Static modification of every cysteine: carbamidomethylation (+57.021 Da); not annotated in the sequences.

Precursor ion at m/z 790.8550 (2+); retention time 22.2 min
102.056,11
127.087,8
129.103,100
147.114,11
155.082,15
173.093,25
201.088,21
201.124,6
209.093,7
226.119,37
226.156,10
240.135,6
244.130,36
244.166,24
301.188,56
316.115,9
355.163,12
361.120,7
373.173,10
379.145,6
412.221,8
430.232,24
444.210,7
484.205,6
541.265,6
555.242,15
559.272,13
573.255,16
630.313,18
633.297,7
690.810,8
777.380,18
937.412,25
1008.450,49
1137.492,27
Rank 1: AEDKEACFAEEGPK
Conf.: firm
Mods: only the fixed ones
Calculated monoisotopic mass: 1579.6824 Da
Explained intensity: 91%
Bond coverage: 12 of 13
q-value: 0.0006
Protein: Albumin (ALB, A0A3Q2I2E9)
Location: 621-634
Taxon: Equus caballus
Observed mass: 1579.695 Da
Specificity: one end was not made by the enzyme
Order not shown by the fragments: A1-E2
Fragment assignments: imm(E) 102.056 | internal GP-CO 127.087 | y1-H2O 129.103 | y1 147.114 | internal GP 155.082 | a2 173.093 | b2 201.088 | y2-H2O 226.156 | internal DK 244.130 | y2 244.166 | y3 301.188 | b3 316.115 | internal EDK-H2O 355.163 | internal EAC 361.120 | internal EDK 373.173 | internal ACF 379.145 | y4-H2O 412.221 | y4 430.232 | b4 444.210 | y5-H2O 541.265 | b5-H2O 555.242 | y5 559.272 | b5 573.255 | y6 630.313 | y11^2 633.297 | y12^2 690.810 | y7 777.380 | y8 937.412 | y9 1008.450 | y10 1137.492

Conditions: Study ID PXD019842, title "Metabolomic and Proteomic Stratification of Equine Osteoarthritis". The sample was taken from Equus caballus. Recorded for this sample: material: synovial fluid; extract: native (no depletion). The proteins had been digested by trypsin. The instrument in this experiment was Q Exactive.